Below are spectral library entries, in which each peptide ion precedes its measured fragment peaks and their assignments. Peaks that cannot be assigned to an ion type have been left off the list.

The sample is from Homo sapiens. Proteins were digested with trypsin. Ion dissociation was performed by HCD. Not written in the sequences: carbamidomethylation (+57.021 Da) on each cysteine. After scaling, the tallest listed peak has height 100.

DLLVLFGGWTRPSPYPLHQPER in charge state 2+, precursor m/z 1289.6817
mz[175.119] = 40 (y1+), mz[201.123] = 10 (a2+), mz[229.118] = 17 (b2+), mz[342.202] = 30 (b3+), mz[384.186] = 6 (y3-NH3+)
mz[401.214] = 21 (y3+), mz[441.269] = 19 (b4+), mz[529.272] = 10 (y4+), mz[554.351] = 7 (b5+), mz[666.328] = 8 (y5+)
mz[738.894] = 4 (y12++), mz[789.412] = 4 (y13++), mz[876.468] = 12 (y7+), mz[882.463] = 3 (y14++), mz[939.489] = 5 (y16++)
mz[1013.024] = 4 (y17++), mz[1089.569] = 11 (b19++), mz[1090.076] = 16 (b19++ isotope), mz[1110.576] = 4 (y19-NH3++), mz[1136.568] = 6 (y9+)
mz[1202.611] = 7 (b21++), mz[1223.659] = 5 (y21-NH3++), mz[1232.174] = 71 (y21++), mz[1258.692] = 16 (b11+), mz[1281.180] = 100 (precursor-NH3++)
mz[1320.666] = 26 (y11+), mz[1702.888] = 7 (b15+), mz[1860.931] = 5 (y16-NH3+), mz[1913.057] = 4 (b17+), mz[2178.150] = 5 (b19+)
Est. probability: 0.99

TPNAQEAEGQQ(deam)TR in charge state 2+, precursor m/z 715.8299
mz[171.113] = 31 (a2+), mz[175.119] = 9 (y1+), mz[186.087] = 5 (int NA), mz[199.108] = 43 (b2+), mz[201.086] = 4 (int EA)
mz[212.104] = 17 (int PN), mz[276.166] = 33 (y2+), mz[283.141] = 19 (int PNA), mz[295.140] = 8 (b3-H2O+), mz[313.150] = 11 (b3+)
mz[329.147] = 6 (int AQE), mz[366.180] = 5 (b4-H2O+), mz[384.192] = 36 (b4+), mz[405.209] = 6 (y3+), mz[411.202] = 9 (int PNAQ)
mz[494.234] = 7 (b5-H2O+), mz[495.220] = 6 (b5-NH3+), mz[512.246] = 22 (b5+), mz[590.291] = 61 (y5+), mz[616.785] = 7 (y11++)
mz[641.293] = 19 (b6+), mz[665.306] = 81 (y12++), mz[706.828] = 25 (precursor-H2O++), mz[707.322] = 56 (precursor-NH3++), mz[719.332] = 48 (y6+)
mz[790.373] = 86 (y7+), mz[901.414] = 7 (y8-H2O+), mz[919.414] = 100 (y8+), mz[1030.455] = 18 (y9-NH3+), mz[1047.474] = 95 (y9+)
mz[1118.507] = 77 (y10+), mz[1232.554] = 64 (y11+)
Est. probability: 0.95